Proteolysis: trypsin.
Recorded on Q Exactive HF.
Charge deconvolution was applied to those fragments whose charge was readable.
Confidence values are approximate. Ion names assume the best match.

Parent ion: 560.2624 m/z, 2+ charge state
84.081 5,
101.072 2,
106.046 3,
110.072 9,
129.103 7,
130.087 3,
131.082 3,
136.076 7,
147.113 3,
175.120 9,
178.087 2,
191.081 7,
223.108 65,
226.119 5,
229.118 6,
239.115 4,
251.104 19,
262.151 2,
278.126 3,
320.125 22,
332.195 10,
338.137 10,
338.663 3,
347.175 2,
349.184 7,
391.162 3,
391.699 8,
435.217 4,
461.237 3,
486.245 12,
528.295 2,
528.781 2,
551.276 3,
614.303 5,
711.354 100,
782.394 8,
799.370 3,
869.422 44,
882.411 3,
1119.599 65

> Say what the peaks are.
101.072 immonium Q
110.072 immonium H
136.076 immonium Y
175.120 y1
223.108 a2
226.119 int PQ
251.104 b2
262.151 y2
320.125 b3-H2O
338.137 b3
347.175 y6-H2O^2
349.184 y3
391.162 b4-H2O
391.699 y7^2
435.217 y8^2
486.245 y4
614.303 y5
711.354 y6
782.394 y7
869.422 y8

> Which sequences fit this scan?
SYSAPQHSSR [firm, 99%]

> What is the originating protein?
Resuscitation-promoting factor RpfA (rpfA, A0ABY3Z5B2), residues 145 to 154.

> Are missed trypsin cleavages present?
No site was missed.